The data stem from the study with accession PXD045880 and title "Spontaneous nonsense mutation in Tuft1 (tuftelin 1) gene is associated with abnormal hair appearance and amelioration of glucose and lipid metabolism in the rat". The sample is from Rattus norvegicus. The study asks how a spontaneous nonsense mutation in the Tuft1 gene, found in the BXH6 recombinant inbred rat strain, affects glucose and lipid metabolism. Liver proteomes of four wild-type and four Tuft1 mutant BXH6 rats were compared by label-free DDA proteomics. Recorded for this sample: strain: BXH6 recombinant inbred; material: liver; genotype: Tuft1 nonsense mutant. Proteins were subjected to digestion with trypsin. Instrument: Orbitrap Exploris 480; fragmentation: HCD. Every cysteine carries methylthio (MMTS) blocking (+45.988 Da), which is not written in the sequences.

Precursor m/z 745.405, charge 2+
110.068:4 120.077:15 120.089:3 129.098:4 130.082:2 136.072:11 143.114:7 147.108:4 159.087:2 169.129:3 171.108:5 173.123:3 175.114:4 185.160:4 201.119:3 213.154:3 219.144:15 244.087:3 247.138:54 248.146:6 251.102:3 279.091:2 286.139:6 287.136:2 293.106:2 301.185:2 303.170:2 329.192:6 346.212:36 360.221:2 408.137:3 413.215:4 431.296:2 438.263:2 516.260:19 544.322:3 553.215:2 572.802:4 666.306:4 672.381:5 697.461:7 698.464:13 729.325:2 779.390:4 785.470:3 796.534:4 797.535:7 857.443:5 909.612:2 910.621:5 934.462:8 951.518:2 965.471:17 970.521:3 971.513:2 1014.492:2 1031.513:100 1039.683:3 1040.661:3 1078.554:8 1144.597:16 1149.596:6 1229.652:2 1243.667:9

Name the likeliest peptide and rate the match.
VFVLPCIQQIQR
Chance of being right: 99%
Close rivals: -

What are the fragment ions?
1031.51: y8, 346.21: b3, 516.26: y8++, 1144.60: y9, 1243.67: y10, 934.46: y7, 672.38: y5, 572.80: y9++, 785.47: y6, 544.32: y4, 1014.49: y8-NH3
Looks chimeric with: VNQAIWLLCTGAR, charge 2, m/z 745.89; its peaks: 413.22: b4, 666.31: y6, 779.39: y7, 965.47: y8, 1078.55: y9, 1149.60: y10